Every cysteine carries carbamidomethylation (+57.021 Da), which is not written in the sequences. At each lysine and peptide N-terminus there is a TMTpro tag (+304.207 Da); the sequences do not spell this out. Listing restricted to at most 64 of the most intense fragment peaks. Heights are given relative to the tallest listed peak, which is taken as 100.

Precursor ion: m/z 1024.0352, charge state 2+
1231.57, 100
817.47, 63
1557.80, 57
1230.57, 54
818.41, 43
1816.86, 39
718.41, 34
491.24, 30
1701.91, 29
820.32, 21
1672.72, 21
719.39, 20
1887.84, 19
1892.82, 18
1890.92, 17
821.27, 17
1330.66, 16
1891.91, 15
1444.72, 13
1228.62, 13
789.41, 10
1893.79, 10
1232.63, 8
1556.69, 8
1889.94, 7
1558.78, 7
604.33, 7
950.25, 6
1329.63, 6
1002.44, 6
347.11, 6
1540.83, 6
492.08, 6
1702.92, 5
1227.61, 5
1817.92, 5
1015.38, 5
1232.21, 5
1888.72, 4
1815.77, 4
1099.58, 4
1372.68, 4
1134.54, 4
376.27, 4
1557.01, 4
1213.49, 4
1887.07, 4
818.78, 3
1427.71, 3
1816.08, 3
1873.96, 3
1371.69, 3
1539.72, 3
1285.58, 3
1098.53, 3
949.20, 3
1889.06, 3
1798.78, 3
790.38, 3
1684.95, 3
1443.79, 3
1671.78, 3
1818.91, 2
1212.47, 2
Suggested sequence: ADLNVPLAEGSITDDGR
Certainty: 99%
Calculated monoisotopic mass: 2046.0554 Da
Share of listed intensity explained: 37%
Cleavages seen: 10 of 16
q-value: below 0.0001
Protein match: Phosphoglycerate kinase (pgk, A0A291Q5S5)
Organism: Streptomyces formicae
Observed mass: 2046.056 Da
Interpreted peaks:
| m/z | ion |
|---|---|
| 347.11 | y3 |
| 820.32 | y8 |
| 1230.57 | y12 |
| 1329.63 | y13 |
| 1443.79 | y14 |
| 1556.69 | y15 |
| 1671.78 | y16 |
| 376.27 | b1 |
| 491.24 | b2 |
| 604.33 | b3 |
| 718.41 | b4 |
| 817.47 | b5 |
| 1098.53 | b8 |
| 1227.61 | b9 |
| 1371.69 | b11 |
| 1815.77 | b15 |
| 1002.44 | y10-H2O |
| 1212.47 | y12-H2O |
| 1213.49 | y12-NH3 |
| 1539.72 | y15-NH3 |
| 1798.78 | b15-NH3 |
| 789.41 | a5 |
| 492.08 | b2 isotope |
| 719.39 | b4 isotope |

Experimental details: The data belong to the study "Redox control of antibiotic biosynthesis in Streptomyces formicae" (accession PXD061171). Organism of origin: Streptomyces formicae. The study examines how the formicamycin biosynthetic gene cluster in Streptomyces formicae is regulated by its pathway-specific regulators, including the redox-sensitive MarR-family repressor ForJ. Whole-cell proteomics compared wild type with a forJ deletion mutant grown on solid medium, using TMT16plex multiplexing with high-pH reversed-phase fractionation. Recorded for this sample: material: whole-cell biomass; medium: SFM agar; time: 5 days growth. Proteolysis: trypsin. Fragmentation: CID; instrument: Orbitrap Eclipse. Fragments were measured at unit resolution, so match them within 0.5 m/z.